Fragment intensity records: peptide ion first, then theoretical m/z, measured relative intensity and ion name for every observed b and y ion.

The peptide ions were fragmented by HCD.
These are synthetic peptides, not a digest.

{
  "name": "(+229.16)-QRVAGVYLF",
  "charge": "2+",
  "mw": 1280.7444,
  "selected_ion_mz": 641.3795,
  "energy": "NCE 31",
  "mz": [166.086,279.170,342.721,371.232,420.766,502.298,514.330,558.840,684.435,741.457,840.525,924.530,1003.589,1116.673],
  "I": [14,15,2,5,22,100,2,78,2,5,31,2,46,7],
  "assignment": ["y1","y2","b4++","b5++","b6++","b7++","b2","b8++","b4","b5","b6","y8","b7","b8"]
}

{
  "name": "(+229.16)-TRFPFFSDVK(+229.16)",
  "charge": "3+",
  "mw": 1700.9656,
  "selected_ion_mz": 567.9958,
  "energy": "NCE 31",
  "mz": [238.176,244.163,317.697,331.218,339.205,366.224,376.276,412.739,439.758,475.344,487.319,513.292,534.800,556.808,590.371,608.334,614.322,634.387,663.856,677.403,686.385,824.472,878.509,971.540,1025.577,1068.593,1215.661,1227.636,1326.704],
  "I": [1,13,10,1,1,3,29,3,11,60,2,14,2,9,21,2,100,1,8,39,2,19,3,3,2,9,2,6,1],
  "assignment": ["y2++","b2++","b3++","b1","y4++","b4++","y1","y5++","b5++","y2","b2","b6++","y7++","b7++","y3","y8++","b8++","b3","b9++","y4","y9++","y5","b5","y6","b6","y7","y8","b8","b9"]
}

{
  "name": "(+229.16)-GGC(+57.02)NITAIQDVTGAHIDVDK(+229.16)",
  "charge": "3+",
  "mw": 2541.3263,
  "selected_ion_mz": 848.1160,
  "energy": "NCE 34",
  "mz": [287.192,344.213,376.276,478.274,491.303,504.244,513.793,542.303,590.371,592.827,618.287,642.361,699.875,705.398,731.371,763.904,818.482,820.446,832.418,855.965,862.933,903.456,906.489,919.475,955.541,976.989,1016.540,1083.600,1084.036,1144.598,1184.647,1259.625,1283.716,1358.694,1398.743,1459.741,1587.800],
  "I": [3,3,85,54,36,5,10,14,37,23,22,15,5,100,30,5,64,10,32,2,20,62,5,9,28,11,32,22,4,9,20,21,4,7,4,4,10],
  "assignment": ["b1","b2","y1","y6++","y2","b3","y7++","y8++","y3","y9++","b4","y10++","y11++","y4","b5","y12++","y5","y13++","b6","y14++","b15++","b7","y15++","b16++","y6","b17++","b8","y8","b19++","b9","y9","b10","y10","b11","y11","b12","b14"]
}

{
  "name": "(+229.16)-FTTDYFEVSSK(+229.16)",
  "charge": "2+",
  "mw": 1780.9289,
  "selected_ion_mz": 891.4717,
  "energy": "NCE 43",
  "mz": [376.276,377.239,463.308,478.286,550.340,579.334,649.408,694.361,778.451,857.424,925.519,1004.493,1088.583,1133.535,1203.609,1232.604,1304.657,1319.636,1405.705],
  "I": [29,52,26,22,37,9,20,100,10,25,7,14,7,18,2,4,2,1,1],
  "assignment": ["y1","b1","y2","b2","y3","b3","y4","b4","y5","b5","y6","b6","y7","b7","y8","b8","y9","b9","y10"]
}

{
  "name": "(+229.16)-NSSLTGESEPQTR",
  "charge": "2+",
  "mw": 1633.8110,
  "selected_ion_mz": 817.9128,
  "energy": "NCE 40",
  "mz": [175.119,276.167,344.213,404.225,431.245,501.278,518.277,630.321,631.361,717.353,732.409,789.430,846.395,903.417,918.473,1004.464,1005.505,1117.548,1134.548,1204.580,1291.612],
  "I": [30,8,33,2,19,100,31,4,20,18,15,9,2,10,15,9,12,7,13,5,6],
  "assignment": ["y1","y2","b1","y3","b2","y4","b3","y5","b4","y6","b5","b6","y7","y8","b7","y9","b8","y10","b9","y11","y12"]
}

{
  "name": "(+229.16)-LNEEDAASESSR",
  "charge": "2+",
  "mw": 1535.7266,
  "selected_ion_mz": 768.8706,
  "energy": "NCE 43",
  "mz": [175.119,262.151,343.254,349.183,457.297,478.226,565.258,586.340,636.295,707.332,715.382,822.359,830.409,901.446,951.401,972.484,1059.516,1080.444,1188.558,1194.487],
  "I": [73,16,47,76,30,9,11,28,12,100,15,13,73,27,10,11,5,5,3,9],
  "assignment": ["y1","y2","b1","y3","b2","y4","y5","b3","y6","y7","b4","y8","b5","b6","y9","b7","b8","y10","b9","y11"]
}

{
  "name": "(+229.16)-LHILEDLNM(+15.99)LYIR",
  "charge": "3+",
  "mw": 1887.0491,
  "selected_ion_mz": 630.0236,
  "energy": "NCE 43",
  "mz": [175.119,240.660,288.203,297.202,343.254,353.744,418.266,451.266,475.779,480.313,564.350,593.397,706.481,711.386,825.429,950.551],
  "I": [15,19,5,13,36,5,5,9,17,100,7,17,2,1,1,3],
  "assignment": ["y1","b2++","y2","b3++","b1","b4++","b5++","y3","b6++","b2","y4","b3","b4","y5","y6","b6"]
}